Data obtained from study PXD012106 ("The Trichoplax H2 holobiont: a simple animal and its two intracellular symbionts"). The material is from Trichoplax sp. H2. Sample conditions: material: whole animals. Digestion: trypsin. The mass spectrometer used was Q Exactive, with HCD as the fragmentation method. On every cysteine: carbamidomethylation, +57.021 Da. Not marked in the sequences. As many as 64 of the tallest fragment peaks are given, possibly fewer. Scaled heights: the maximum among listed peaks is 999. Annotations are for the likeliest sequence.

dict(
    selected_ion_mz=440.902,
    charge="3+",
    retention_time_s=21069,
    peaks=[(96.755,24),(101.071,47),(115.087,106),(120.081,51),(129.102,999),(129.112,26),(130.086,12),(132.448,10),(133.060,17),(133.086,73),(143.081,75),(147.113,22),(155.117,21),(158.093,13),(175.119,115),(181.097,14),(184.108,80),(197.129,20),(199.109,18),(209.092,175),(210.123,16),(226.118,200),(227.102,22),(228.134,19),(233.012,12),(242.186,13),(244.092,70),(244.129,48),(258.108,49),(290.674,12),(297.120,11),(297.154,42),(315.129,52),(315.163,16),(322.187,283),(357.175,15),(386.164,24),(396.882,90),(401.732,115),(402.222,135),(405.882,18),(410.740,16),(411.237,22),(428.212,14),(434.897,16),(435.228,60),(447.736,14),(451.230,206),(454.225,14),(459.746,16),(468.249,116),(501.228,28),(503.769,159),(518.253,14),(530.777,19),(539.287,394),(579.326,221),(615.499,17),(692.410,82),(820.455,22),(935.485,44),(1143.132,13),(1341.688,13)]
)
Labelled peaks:
- 175.12: y1
- 322.19: y2
- 451.23: y3
- 226.12: y3(2+)
- 579.33: y4
- 692.41: y5
- 820.46: y6
- 410.74: y6(2+)
- 935.49: y7
- 468.25: y7(2+)
- 503.77: y8(2+)
- 539.29: y9(2+)
- 244.13: b2
- 315.16: b3
- 501.23: b5
- 158.09: y1-NH3
- 401.73: y6-H2O(2+)
- 402.22: y6-NH3(2+)
- 530.78: y9-NH3(2+)
- 227.10: b2-NH3
- 297.15: b3-H2O
- 434.90: precursor-H2O(3+)
- 435.23: precursor-NH3(3+)
- 115.09: int. AA-CO
- 143.08: int. AA
- 242.19: int. LK
- 244.09: int. DQ
- 258.11: int. AAD
- 315.13: int. ADQ
- 357.18: int. DQL
- 386.16: int. AADQ
- 428.21: int. ADQL
- 101.07: imm(Q)
- 120.08: imm(F)
- 129.11: imm(R)
Rank 1: DKAADQLKEFR
Certainty: very strong, 99%
Modified residues: none; Molecular formula: C57H93N17O19; Monoisotopic mass: 1319.6834 Da; Matched intensity: 62%; Backbone bonds with an ion: 9 of 10; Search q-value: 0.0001; From protein: Catalase (TRIADDRAFT_63434, B3SC13); Position in protein: 7-17; Measured neutral mass: 1319.684 Da; Order not shown by the fragments: D1-K2